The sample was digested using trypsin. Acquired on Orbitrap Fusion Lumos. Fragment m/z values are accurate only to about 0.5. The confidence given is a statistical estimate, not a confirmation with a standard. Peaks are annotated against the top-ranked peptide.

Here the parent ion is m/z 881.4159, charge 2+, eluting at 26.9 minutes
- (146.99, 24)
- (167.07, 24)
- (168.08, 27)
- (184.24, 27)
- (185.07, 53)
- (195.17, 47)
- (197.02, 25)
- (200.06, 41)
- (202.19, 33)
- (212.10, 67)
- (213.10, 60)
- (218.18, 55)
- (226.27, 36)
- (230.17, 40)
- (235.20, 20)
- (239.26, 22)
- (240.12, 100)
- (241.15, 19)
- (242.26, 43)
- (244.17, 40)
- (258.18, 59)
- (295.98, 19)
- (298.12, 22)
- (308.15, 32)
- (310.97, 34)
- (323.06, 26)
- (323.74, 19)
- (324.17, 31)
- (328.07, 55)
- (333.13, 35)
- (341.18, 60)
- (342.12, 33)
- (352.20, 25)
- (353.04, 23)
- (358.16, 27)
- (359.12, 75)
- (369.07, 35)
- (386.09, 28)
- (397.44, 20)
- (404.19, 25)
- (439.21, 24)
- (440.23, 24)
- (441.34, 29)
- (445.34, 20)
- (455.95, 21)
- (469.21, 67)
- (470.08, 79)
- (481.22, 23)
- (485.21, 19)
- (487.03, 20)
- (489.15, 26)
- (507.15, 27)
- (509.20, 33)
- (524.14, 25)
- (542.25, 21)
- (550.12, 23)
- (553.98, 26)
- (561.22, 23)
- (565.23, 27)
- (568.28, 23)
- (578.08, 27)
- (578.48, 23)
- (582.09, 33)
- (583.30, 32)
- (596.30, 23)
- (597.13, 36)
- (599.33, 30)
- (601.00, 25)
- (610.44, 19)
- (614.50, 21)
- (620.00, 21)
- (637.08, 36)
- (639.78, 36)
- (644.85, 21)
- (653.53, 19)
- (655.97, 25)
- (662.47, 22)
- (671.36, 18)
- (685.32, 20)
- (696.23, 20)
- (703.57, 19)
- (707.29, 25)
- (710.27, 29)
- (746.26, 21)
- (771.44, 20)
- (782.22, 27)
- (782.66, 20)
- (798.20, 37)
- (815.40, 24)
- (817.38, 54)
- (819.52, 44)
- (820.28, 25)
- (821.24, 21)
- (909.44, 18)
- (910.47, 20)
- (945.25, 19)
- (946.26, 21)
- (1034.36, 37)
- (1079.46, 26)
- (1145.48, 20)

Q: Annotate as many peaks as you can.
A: y(2) +KA 218.18; y(3) +D 333.13; y(4) +A 404.19; y(6) +SS 578.08; y(7) +E 707.29; y(10) +AQQ 1034.36; y(15)++ 817.38; b(2) +QT 230.17; b(3) +E 359.12; b(4) +Q 487.03; y(2)-H2O 200.06; y(6)-NH3 561.22; y(11)-NH3 1145.48; b(2)-H2O 212.10; b(3)-H2O 341.18; b(4)-H2O 469.21; b(4)-NH3 470.08; b(6)-H2O 710.27; b(7)-NH3 782.22; b(8)-H2O 909.44; b(8)-NH3 910.47; a(2) 202.19; a(7) 771.44

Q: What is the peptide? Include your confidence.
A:
1. QTEQLQAQQESSADKA, 99%